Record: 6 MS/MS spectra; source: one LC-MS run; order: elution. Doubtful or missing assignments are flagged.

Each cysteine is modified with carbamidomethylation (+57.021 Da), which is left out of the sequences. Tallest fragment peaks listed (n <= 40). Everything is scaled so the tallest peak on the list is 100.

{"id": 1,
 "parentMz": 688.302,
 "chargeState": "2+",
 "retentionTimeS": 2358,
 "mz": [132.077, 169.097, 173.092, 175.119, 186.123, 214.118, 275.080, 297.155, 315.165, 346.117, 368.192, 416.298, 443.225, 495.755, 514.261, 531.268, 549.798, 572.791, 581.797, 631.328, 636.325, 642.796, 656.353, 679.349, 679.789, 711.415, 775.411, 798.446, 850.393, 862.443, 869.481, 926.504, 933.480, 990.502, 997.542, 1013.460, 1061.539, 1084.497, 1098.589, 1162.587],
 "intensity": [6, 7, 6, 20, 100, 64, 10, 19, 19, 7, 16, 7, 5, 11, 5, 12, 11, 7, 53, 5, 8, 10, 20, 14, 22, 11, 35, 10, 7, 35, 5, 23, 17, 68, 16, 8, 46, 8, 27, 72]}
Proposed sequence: NCAYTQCFRR
Match probability: 0.90
Peaks accounted for: 175.12 = y1+, 275.08 = b2+, 346.12 = b3+, 679.79 = precursor-NH3++, 850.39 = y6-NH3+, 1013.46 = y7-NH3+, 1084.50 = y8-NH3+
Another precursor seems to contribute: NVTAGASPM(ox)DIKR/2 at m/z 688.35, with 214.12 = b2+, 315.17 = b3+, 416.30 = y3+, 443.23 = b5+, 514.26 = b6+, 775.41 = y6+, 862.44 = y7+, 933.48 = y8+, 990.50 = y9+, 1061.54 = y10+, 1162.59 = y11+

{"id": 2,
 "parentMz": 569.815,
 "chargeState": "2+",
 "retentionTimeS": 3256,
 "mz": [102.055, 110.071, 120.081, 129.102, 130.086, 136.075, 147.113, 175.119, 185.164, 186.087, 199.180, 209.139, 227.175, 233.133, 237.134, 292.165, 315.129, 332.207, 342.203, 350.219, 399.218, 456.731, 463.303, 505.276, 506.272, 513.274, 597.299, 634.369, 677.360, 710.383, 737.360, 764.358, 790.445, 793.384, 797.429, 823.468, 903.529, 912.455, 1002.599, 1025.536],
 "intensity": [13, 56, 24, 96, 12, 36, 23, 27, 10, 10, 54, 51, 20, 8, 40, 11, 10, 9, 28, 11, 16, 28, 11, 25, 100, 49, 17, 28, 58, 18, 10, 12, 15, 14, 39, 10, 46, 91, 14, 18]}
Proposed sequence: ILDYKPSFR
Match probability: 0.99
Peaks accounted for: 120.08 = imm. F, 136.08 = imm. Y, 175.12 = y1+, 199.18 = a2+, 227.18 = b2+, 292.17 = int(YK), 342.20 = b3+, 399.22 = y6++, 456.73 = y7++, 506.27 = y4+, 513.27 = y8++, 634.37 = y5+, 797.43 = y6+, 912.46 = y7+, 1025.54 = y8+
Another precursor seems to contribute: HVLLPGQFTK/2 at m/z 570.33, with 147.11 = y1+, 237.13 = b2+, 350.22 = b3+, 463.30 = b4+, 677.36 = y6+, 790.45 = y7+, 903.53 = y8+, 1002.60 = y9+

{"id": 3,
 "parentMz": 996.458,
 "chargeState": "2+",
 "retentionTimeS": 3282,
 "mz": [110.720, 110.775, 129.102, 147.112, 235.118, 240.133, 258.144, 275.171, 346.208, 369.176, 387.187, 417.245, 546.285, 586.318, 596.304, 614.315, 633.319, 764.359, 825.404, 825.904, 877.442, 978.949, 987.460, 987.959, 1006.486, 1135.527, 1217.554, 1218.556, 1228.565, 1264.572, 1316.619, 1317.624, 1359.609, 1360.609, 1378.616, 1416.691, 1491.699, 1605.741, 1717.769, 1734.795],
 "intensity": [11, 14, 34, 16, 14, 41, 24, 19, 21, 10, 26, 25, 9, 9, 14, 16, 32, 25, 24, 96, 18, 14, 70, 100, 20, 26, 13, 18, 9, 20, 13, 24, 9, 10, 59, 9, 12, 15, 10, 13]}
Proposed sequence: EKENINEEELMSEAAQK
Match probability: 0.90
Peaks accounted for: 129.10 = y1-H2O+, 147.11 = y1+, 240.13 = b2-H2O+, 258.14 = b2+, 275.17 = y2+, 346.21 = y3+, 369.18 = b3-H2O+, 387.19 = b3+, 417.25 = y4+, 546.29 = y5+, 586.32 = a5+, 596.30 = b5-H2O+, 614.32 = b5+, 633.32 = y6+, 764.36 = y7+, 877.44 = y8+, 987.46 = precursor-H2O++, 987.96 = precursor-NH3++, 1006.49 = y9+, 1135.53 = y10+, 1228.57 = b10+, 1264.57 = y11+, 1359.61 = b11+, 1360.61 = y12-H2O+, 1378.62 = y12+, 1491.70 = y13+, 1605.74 = y14+, 1717.77 = b15+, 1734.80 = y15+

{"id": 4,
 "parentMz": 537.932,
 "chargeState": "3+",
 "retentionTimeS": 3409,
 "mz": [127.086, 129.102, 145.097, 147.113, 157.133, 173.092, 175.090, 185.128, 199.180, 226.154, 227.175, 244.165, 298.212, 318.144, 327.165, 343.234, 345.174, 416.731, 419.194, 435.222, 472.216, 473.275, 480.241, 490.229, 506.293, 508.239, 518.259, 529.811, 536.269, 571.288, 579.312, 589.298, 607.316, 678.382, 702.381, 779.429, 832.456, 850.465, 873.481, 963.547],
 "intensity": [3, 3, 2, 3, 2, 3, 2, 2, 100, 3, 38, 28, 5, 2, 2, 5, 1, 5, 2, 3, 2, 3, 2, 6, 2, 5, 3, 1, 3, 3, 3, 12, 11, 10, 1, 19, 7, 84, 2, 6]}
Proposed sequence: EDPTTDIAIVGHTDK
Match probability: 0.60
Peaks accounted for: 129.10 = y1-H2O+, 147.11 = y1+, 173.09 = y3-H2O++, 345.17 = y3-H2O+
Another precursor seems to contribute: LIATATYVPK/2 at m/z 538.82, with 227.18 = b2+, 244.17 = y2+, 298.21 = b3+, 343.23 = y3+, 506.29 = y4+, 678.38 = y6+, 779.43 = y7+, 850.47 = y8+, 963.55 = y9+

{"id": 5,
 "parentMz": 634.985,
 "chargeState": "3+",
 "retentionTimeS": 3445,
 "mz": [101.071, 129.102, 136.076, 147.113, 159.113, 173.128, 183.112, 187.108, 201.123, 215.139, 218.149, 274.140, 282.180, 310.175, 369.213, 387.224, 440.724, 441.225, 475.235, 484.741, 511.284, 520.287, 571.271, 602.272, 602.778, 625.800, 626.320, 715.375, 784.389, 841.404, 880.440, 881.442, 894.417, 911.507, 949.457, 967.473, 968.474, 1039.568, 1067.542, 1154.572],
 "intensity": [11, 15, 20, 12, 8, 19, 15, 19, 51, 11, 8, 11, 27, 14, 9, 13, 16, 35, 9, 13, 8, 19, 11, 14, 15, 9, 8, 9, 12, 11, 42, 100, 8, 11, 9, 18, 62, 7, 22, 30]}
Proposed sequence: LTTHSATELPSTFTPDGK
Match probability: 0.60
Peaks accounted for: 129.10 = y1-H2O+, 147.11 = y1+, 187.11 = y2-NH3+, 215.14 = b2+, 475.24 = y9++, 841.40 = b8+, 949.46 = y9+

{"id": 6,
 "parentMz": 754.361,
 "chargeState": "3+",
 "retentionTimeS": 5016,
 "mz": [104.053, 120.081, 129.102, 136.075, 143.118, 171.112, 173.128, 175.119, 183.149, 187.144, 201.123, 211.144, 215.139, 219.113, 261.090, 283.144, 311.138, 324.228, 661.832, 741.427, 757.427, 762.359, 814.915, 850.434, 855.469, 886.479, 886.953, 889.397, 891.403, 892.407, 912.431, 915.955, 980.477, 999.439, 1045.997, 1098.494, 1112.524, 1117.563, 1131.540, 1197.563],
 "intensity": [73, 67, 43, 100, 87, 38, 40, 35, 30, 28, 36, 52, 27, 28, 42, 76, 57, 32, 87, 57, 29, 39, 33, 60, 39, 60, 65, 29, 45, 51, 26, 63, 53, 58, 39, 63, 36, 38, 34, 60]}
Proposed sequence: GIMEMADGIVINKADGDNLER
Match probability: 0.90
Peaks accounted for: 104.05 = imm. M, 143.12 = a2+, 171.11 = b2+, 175.12 = y1+, 814.92 = y15++, 850.43 = y16++, 889.40 = y8+, 915.96 = y17++, 980.48 = y18++, 1046.00 = y19++, 1131.54 = y10+

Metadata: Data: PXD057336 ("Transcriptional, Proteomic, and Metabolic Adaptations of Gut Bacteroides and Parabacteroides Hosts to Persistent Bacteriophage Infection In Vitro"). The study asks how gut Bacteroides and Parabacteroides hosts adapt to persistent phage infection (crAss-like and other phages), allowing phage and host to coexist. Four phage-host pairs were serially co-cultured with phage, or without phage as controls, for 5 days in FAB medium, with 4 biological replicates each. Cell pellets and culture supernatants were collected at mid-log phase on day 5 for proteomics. Peptides were generated by digestion with trypsin. Instrument: Orbitrap Exploris 480, HCD.